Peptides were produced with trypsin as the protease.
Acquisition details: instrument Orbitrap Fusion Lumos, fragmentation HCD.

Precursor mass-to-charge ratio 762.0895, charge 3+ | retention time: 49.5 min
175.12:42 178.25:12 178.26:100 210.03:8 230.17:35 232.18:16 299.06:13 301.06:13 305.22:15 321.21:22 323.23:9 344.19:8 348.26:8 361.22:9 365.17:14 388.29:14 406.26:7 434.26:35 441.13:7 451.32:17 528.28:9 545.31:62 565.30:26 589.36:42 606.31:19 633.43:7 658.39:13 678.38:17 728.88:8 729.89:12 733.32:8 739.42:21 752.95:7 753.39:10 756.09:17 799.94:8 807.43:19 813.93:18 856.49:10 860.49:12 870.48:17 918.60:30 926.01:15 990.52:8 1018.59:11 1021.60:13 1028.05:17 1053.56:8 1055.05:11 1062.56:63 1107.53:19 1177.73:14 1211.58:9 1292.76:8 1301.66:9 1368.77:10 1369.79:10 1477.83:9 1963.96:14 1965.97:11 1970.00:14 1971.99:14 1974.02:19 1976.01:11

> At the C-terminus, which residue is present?
Arginine, written R.

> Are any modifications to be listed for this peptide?
Yes, it has a TMTpro tag on the N-terminus and a TMTpro tag on K9.

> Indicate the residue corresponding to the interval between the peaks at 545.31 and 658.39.
They sit 113.08 apart, and that matches leucine or isoleucine (L/I) (residue mass 113.08).

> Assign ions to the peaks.
y1 175.12; whole tag 305.22; y3-NH3 344.19; y3 361.22; a1 406.26; b1 434.26; y5-NH3 528.28; y5 545.31; b2 565.30; y8 2+ 589.36; y6 658.39; b3 678.38; y11 2+ 739.42; p-H2O 3+ 756.09; b4 807.43; b9 2+ 813.93; y13 2+ 860.49; b10 2+ 870.48; y14 2+ 926.01; b7 1107.53; y8 1177.73; y9 1292.76; y11 1477.83

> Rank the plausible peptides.
  (tmtpro)-EMLEGQDSK(tmtpro)LPSSVR (almost certain)

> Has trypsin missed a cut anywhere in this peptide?
The missed-cleavage count is 1, with no cut after K9.